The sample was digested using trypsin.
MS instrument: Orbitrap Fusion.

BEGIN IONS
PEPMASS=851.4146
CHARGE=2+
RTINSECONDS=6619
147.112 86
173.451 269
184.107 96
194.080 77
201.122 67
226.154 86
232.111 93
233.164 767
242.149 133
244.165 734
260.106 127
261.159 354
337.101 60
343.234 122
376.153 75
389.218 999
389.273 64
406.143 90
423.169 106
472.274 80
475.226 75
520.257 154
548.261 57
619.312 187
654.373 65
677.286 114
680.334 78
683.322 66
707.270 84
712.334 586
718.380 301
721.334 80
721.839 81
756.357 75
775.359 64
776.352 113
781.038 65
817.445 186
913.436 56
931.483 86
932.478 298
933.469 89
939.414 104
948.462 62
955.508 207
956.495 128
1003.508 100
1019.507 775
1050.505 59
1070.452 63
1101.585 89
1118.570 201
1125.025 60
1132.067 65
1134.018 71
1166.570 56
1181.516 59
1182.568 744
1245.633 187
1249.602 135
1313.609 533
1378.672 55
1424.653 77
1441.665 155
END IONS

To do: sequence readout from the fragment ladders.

The precursor m/z of 851.4146 at charge 2+ translates to a neutral mass of 1700.815 Da.

y series, reading in from the C-terminus, initial value water plus a proton (19.018):
y1 147.112: +128.094 = K
y2 244.165: +97.053 = P
y3 343.234: +99.069 = V
y4 472.274: +129.040 = E
y5 619.312: +147.038 = M(+15.99)
y6 718.380: +99.068 = V
y7 817.445: +99.065 = V
y8 932.478: +115.033 = D
y9 1019.507: +87.029 = S
y10 1182.568: +163.061 = Y
y11 1313.609: +131.041 = M
y12 1441.665: +128.056 = Q
What is left from the last y ion to MH+: 260.16 = maybe F + L/I; order not shown

b ladder, read from the N-terminal end, beginning with a proton (1.007):
b2 261.159: +260.152 = maybe F + L/I; order not shown
b3 389.218: +128.059 = Q
b4 520.257: +131.039 = M
b5 683.322: +163.065 = Y

These steps get as far as {260.152}QMYSDVVM[Oxidation]EVPK, leaving the gaps open.

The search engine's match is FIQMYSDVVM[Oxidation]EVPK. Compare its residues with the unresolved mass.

Gap 260.152 -> FI (260.152)
Peptide mass: 1700.815 Da (calculated).

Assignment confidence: 0.99
Peak assignments: y_1 (147.112); y_2-H2O (226.154); QM-CO internal (232.111); a_2 (233.164); IQ internal (242.149); y_2 (244.165); QM internal (260.106); b_2 (261.159); y_3 (343.234); VM[Oxidation]E internal (376.153); b_3 (389.218); QMY internal (423.169); y_4 (472.274); b_4 (520.257); y_5 (619.312); b_5 (683.322); y_12-H2O++ (712.334); y_6 (718.380); y_12++ (721.334); y_12++ 13C (721.839); y_7 (817.445); y_8 (932.478); y_9-CH4SO (955.508); y_9 (1019.507); y_10-CH4SO (1118.570); y_10 (1182.568); y_11-CH4SO (1249.602); y_11 (1313.609); y_12-NH3 (1424.653); y_12 (1441.665)